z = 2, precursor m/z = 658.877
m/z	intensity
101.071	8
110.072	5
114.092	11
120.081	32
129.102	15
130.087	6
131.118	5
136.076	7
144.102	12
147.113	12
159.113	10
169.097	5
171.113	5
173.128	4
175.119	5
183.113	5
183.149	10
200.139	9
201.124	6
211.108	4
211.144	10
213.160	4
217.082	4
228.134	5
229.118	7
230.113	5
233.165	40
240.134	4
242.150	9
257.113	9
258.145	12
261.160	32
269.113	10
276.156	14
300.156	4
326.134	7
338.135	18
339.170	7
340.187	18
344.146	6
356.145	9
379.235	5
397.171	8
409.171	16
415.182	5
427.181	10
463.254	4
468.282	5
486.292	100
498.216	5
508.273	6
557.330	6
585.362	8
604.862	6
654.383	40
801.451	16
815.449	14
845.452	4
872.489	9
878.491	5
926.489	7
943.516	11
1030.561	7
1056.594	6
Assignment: IFLQTEVPLEK
How sure: confident, 99%
PTMs: none | Elemental formula: C62H101N13O18 | Calculated mass: 1315.7388 Da | Matched intensity: 55% | Bond coverage: 7 of 10 | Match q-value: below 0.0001 | Observed mass: 1315.739 Da
Peaks accounted for: Q immonium = 101.07; F immonium = 120.08; y1-H2O+ = 129.10; y1-NH3+ = 130.09; y1+ = 147.11; internal-PL-CO = 183.15; internal-EV-CO = 201.12; internal-EV-H2O = 211.11; internal-PL = 211.14; internal-EV = 229.12; internal-QT = 230.11; a2+ = 233.17; internal-LQ = 242.15; y2-H2O+ = 258.15; b2+ = 261.16; y2+ = 276.16; internal-PLE = 340.19; y8-H2O++ = 463.25; y4-H2O+ = 468.28; y4+ = 486.29; y5+ = 585.36; y7+ = 815.45; y8-NH3+ = 926.49; y8+ = 943.52; y9+ = 1056.59

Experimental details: Species sampled: Drosophila melanogaster. The protease used was trypsin. Instrument = Q Exactive; fragmentation = HCD.